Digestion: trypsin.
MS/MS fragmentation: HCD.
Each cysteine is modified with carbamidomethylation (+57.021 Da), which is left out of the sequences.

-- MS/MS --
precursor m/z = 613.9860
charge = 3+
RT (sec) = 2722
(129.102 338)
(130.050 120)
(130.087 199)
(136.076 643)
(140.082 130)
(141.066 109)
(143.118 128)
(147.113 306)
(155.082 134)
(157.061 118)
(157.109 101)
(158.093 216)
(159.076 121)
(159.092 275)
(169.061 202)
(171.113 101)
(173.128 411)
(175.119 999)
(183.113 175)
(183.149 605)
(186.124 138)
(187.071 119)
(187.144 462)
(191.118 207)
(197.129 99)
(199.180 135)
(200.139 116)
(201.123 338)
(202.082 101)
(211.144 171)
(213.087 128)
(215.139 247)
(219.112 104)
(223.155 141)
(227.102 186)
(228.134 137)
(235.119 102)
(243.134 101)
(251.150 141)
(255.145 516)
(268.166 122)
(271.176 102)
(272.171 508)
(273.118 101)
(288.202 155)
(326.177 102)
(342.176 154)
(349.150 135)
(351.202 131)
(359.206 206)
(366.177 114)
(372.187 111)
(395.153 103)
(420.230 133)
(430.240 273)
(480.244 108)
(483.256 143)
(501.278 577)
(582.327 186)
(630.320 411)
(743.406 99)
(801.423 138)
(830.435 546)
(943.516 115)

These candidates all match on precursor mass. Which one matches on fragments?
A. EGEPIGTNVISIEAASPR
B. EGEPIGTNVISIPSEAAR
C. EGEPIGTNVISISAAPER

Chosen: A (EGEPIGTNVISIEAASPR). How many b and y ions match? 10 for A, 6 for B and 6 for C.

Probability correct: 0.99
Peak identities: 157.109 is y1-H2O | 158.093 is y1-NH3 | 159.076 is a2 | 169.061 is b2-H2O | 175.119 is y1 | 187.071 is b2 | 255.145 is y2-NH3 | 268.166 is internal-PIG | 272.171 is y2 | 273.118 is internal-GTN | 342.176 is y3-NH3 | 359.206 is y3 | 372.187 is internal-GTNV | 395.153 is b4-H2O | 430.240 is y4 | 483.256 is internal-PIGTN | 501.278 is y5 | 582.327 is internal-PIGTNV | 630.320 is y6 | 743.406 is y7 | 830.435 is y8 | 943.516 is y9